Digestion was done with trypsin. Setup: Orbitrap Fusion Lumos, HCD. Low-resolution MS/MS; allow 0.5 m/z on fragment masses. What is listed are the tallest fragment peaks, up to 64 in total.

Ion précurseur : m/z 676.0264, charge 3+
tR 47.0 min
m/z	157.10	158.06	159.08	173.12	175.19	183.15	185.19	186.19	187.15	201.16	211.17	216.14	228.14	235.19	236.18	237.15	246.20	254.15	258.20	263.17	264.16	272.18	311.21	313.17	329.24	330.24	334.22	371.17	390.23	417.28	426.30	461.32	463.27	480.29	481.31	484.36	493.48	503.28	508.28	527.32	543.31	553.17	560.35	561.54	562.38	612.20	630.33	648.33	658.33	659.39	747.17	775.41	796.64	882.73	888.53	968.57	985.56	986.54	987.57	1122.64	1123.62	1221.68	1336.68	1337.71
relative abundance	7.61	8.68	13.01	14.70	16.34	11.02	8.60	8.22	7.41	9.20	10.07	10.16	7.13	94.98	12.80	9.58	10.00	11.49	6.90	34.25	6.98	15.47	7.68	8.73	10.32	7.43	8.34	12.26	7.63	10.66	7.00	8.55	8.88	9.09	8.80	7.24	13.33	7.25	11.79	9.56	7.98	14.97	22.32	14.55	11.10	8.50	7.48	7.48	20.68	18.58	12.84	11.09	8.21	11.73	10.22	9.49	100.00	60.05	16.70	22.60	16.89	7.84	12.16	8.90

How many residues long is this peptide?
Length: 18 residues.

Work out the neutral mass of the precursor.
2025.057 Da, from (m/z − 1.00728) × 3.

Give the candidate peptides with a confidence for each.
1) YVATVGVDVHPLTFHTNR (99%)

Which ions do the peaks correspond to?
157.10 = y1-H2O, 175.19 = y1, 235.19 = a2, 263.17 = b2, 272.18 = y2-NH3, 334.22 = b3, 390.23 = y3, 417.28 = b4-H2O, 493.48 = y8++, 527.32 = y4, 747.17 = y13++, 775.41 = y6, 796.64 = y14++, 882.73 = y16++, 888.53 = y7, 968.57 = y8-NH3, 985.56 = y8, 986.54 = y8 isotope, 1122.64 = y9, 1123.62 = y9 isotope, 1221.68 = y10, 1336.68 = y11, 1337.71 = y11 isotope

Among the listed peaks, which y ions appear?
y1, y3, y4, y6, y7, y8, y9, y10, y11, y13, y14 and y16.